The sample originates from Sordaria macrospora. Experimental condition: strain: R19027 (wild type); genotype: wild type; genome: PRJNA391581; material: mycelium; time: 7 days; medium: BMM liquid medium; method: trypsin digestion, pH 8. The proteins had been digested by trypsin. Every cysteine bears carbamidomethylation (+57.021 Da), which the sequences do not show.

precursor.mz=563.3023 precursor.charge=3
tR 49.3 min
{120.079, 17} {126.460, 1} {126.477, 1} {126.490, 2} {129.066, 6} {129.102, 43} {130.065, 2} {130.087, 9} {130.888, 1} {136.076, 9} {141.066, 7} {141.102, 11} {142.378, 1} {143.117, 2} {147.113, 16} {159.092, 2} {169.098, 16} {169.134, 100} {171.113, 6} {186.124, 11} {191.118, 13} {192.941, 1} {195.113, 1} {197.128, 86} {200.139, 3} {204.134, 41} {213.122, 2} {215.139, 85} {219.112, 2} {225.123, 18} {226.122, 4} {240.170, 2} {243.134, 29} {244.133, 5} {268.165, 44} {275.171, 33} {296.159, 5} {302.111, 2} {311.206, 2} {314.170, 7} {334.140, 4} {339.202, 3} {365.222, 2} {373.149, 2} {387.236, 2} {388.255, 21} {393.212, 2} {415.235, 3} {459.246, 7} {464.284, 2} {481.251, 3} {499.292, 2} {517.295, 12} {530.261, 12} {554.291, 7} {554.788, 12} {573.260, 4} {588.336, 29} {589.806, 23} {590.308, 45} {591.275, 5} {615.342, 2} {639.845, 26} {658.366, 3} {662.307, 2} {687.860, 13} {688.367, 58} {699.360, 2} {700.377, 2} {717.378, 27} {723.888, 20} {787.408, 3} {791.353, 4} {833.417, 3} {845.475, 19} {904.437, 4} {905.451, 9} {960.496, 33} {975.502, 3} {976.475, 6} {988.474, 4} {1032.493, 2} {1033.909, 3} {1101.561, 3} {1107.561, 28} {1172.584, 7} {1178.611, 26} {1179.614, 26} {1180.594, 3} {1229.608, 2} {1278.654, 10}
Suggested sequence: ELAPVAFDKEAELAGK
Match probability: 0.99
Not ruled out: n/a
Modified residues: none
Molecular formula: C76H122N18O25
Monoisotopic mass: 1686.8829 Da
Precursor error: +1.3 ppm
Explained intensity: 74%
Backbone bonds with an ion: 13 of 15
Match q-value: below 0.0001
Protein: TauD/TfdA-like domain-containing protein (SMACR_08590, A0A8S8Z9B8)
Neutral mass: 1686.885 Da
Stretches of unproven order: E1-L2, P4-V5
Identified fragments: 120.079 [imm F], 129.066 [int(AG)], 129.102 [y1-H2O], 130.087 [y1-NH3], 141.102 [int(AP-CO)], 143.117 [int(VA-CO)], 147.113 [y1], 169.098 [int(AP)], 169.134 [int(PV-CO)], 171.113 [int(VA)], 186.124 [y2-H2O], 191.118 [int(AF-CO)], 197.128 [int(PV)], 204.134 [y2], 215.139 [a2], 219.112 [int(AF)], 225.123 [b2-H2O], 243.134 [b2], 268.165 [int(APV)], 275.171 [y3], 296.159 [b3-H2O], 314.170 [b3], 334.140 [int(AFD)], 339.202 [int(APVA)], 388.255 [y4], 393.212 [b4-H2O], 415.235 [int(PVAF)], 499.292 [y5-H2O], 517.295 [y5], 530.261 [int(PVAFD)], 554.291 [y10^2], 588.336 [y6], 589.806 [y11^2], 687.860 [y13^2], 699.360 [y7-H2O], 717.378 [y7], 845.475 [y8], 960.496 [y9], 1107.561 [y10], 1178.611 [y11], 1179.614 [y11 M+1]